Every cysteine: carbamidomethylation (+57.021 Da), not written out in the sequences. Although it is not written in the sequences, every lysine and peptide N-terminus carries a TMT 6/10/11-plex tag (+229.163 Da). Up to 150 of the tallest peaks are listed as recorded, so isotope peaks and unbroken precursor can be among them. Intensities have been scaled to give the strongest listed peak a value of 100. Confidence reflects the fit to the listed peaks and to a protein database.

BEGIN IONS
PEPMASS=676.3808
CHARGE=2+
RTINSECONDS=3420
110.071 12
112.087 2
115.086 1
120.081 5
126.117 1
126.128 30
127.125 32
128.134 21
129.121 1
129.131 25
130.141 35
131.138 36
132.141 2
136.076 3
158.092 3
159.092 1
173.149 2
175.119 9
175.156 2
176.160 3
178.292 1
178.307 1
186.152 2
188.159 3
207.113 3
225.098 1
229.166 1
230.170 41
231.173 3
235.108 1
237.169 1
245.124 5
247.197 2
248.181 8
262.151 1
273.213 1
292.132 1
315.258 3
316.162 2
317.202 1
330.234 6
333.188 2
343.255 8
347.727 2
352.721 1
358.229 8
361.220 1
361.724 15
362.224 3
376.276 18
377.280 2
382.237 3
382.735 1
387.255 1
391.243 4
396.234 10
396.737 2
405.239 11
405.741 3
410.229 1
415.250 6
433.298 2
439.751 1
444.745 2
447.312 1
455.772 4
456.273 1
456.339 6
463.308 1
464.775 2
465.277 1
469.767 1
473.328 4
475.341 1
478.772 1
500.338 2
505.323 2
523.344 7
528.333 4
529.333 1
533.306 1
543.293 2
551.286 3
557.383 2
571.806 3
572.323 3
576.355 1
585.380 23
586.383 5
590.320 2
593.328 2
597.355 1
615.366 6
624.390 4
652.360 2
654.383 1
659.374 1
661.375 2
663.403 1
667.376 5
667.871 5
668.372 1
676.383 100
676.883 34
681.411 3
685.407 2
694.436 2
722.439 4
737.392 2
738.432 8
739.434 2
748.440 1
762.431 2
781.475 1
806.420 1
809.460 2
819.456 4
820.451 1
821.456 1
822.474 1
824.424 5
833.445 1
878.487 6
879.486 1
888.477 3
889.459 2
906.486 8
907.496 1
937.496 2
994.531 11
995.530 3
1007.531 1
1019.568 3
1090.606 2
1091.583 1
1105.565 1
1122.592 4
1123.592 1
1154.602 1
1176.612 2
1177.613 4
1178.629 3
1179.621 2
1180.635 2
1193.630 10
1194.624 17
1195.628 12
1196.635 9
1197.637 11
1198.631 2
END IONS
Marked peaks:
ion	m/z
imm. R-NH3	112.087
imm. F	120.081
reporter ion	126.117
reporter ion	126.128
reporter ion	127.125
reporter ion	128.134
reporter ion	129.131
reporter ion	130.141
reporter ion	131.138
reporter ion isotope	132.141
y1-NH3	158.092
y1	175.119
intact tag	230.170
intact tag isotope	231.173
y2-NH3	245.124
y2	262.151
y3-NH3	316.162
a1	330.234
y3	333.188
b1	358.229
a2	387.255
b2	415.250
a3	500.338
b3	528.333
b3 isotope	529.333
y5	533.306
y6	590.320
b4-H2O	597.355
b4	615.366
prec-H2O++	667.376
prec++	676.383
prec++ isotope	676.883
y7	737.392
b5	762.431
y8-H2O	806.420
b6	819.456
y8	824.424
a7	878.487
a7 isotope	879.486
b7-H2O	888.477
b7-NH3	889.459
b7	906.486
b7 isotope	907.496
y10	994.531
y10 isotope	995.530
b8	1019.568
b9	1090.606
Top candidate: QGLSFGSLASR 0.99
Elemental formula: C56[13C]4H99N16[15N]O18 | Explained intensity: 58% | Bond coverage: 10 of 10 | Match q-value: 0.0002 | Protein match: Mitochondrial import inner membrane translocase subunit TIM50 (Timm50, Q9D880) | Location: 335-345 | Protein's organism: Mus musculus | Precursor neutral mass: 1350.747 Da | Order taken from the database: none

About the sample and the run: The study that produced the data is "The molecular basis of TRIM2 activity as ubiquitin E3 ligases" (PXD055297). The study's record names Homo sapiens and Mus musculus. Protein cleavage by trypsin. Fragmentation method: HCD.